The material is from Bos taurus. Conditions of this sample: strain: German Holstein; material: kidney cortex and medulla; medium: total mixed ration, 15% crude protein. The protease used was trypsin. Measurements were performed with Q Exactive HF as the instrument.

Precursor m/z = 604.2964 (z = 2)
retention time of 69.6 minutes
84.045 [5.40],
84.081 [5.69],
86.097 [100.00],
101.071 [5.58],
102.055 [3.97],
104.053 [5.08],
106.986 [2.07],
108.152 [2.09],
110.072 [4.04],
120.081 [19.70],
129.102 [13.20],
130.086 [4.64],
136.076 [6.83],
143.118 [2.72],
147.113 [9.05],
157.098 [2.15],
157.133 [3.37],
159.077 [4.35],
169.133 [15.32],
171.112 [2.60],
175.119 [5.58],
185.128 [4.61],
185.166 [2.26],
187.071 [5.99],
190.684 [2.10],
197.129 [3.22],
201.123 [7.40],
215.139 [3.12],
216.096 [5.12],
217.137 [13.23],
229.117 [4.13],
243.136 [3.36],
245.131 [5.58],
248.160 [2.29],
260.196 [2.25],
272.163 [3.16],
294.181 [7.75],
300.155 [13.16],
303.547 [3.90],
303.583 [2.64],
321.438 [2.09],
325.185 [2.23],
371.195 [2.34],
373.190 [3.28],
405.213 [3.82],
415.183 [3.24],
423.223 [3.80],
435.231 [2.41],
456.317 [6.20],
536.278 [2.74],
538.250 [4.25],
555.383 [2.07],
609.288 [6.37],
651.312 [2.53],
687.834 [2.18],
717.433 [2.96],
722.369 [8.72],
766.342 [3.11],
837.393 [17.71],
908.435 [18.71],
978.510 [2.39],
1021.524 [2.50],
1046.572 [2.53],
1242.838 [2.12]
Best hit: ADIAN[Deamidated]LADEFK
Posterior probability: 0.99
Next best: none in contention
Modifications: deamidation on N5
Formula: C53H82N12O20
Mass error: +1.2 ppm
Cleavages seen: 9 of 10
Protein's organism: Bos taurus
Measured neutral mass: 1206.578 Da
Stretches of unproven order: A1-D2
Annotated peaks: {"147.113": "y(1)", "294.181": "y(2)", "423.223": "y(3)", "538.250": "y(4)", "609.288": "y(5)", "722.369": "y(6)", "837.393": "y(7)", "908.435": "y(8)", "1021.524": "y(9)", "187.071": "b(2)", "300.155": "b(3)", "371.195": "b(4)", "129.102": "y(1)-H2O", "130.086": "y(1)-NH3", "405.213": "y(3)-H2O", "159.077": "a(2)", "272.163": "a(3)", "157.133": "int IA-CO", "185.128": "int IA", "201.123": "int DI-CO", "229.117": "int DI", "415.183": "int DIAN[Deamidated]", "84.045": "immonium E-H2O", "84.081": "immonium K-NH3", "86.097": "immonium L/I", "102.055": "immonium E", "120.081": "immonium F"}